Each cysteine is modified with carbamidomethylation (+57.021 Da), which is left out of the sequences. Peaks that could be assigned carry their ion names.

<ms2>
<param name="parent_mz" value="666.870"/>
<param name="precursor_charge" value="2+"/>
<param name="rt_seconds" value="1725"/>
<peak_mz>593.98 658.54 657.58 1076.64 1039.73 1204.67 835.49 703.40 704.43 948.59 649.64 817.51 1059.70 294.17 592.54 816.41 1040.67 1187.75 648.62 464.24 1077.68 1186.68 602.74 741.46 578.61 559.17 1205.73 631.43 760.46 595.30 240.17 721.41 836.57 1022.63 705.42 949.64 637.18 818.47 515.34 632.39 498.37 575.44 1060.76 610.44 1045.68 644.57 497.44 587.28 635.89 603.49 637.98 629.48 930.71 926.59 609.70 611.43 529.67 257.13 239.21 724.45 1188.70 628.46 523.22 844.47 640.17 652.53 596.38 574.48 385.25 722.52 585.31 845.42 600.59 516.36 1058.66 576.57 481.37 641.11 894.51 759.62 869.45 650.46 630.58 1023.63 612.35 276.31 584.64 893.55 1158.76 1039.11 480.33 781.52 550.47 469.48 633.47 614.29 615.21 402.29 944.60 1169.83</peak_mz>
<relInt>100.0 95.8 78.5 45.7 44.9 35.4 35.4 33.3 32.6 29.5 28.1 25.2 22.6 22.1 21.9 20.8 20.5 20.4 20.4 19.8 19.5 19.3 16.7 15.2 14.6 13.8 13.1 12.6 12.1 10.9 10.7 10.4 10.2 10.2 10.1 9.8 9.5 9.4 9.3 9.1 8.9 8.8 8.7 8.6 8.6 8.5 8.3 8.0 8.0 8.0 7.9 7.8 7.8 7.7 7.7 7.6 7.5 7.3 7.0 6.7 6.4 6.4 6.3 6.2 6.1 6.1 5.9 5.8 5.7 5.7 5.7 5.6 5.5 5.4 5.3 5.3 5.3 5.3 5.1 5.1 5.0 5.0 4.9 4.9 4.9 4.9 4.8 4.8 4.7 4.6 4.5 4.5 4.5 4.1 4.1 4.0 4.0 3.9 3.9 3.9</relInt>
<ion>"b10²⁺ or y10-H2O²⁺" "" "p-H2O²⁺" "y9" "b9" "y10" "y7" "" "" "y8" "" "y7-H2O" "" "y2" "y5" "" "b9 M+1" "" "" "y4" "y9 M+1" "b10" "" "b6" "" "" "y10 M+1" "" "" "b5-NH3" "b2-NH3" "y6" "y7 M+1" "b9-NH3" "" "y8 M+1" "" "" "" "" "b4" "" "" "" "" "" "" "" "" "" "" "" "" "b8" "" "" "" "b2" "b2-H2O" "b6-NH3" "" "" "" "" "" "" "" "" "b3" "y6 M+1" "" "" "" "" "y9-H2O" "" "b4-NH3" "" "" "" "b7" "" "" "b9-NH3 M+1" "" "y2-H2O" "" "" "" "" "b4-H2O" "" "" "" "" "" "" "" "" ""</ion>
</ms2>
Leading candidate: KQQLNEQGIFK
Conf.: confident, 99%
Could also be: none close
Molecular formula: C59H97N17O18; Theoretical neutral mass: 1331.7197 Da; Share of listed intensity explained: 50%; Protein match: Peptide methionine sulfoxide reductase MsrA 2 (msrA2, P65445); Residues: 114-124; Organism: Staphylococcus aureus; Precursor neutral mass: 1331.725 Da; Order not shown by the fragments: none

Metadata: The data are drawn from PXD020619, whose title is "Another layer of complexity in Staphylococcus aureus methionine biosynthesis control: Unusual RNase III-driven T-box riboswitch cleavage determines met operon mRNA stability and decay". The sample derives from Staphylococcus aureus subsp. aureus str. Newman. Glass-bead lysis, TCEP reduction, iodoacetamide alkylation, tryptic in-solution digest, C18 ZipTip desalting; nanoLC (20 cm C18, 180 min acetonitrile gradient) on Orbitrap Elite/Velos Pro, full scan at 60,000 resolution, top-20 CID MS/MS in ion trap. Sample conditions: strain: Newman; material: cells; medium: chemically defined medium without methionine; treatment: methionine addition after methionine deprivation; dose: 10 mM methionine; time: 240 min after methionine addition; method: Orbitrap Elite, label-free. Digest: trypsin. Note that fragmentation was by CID. MS2 resolution: low (0.5 m/z tolerance).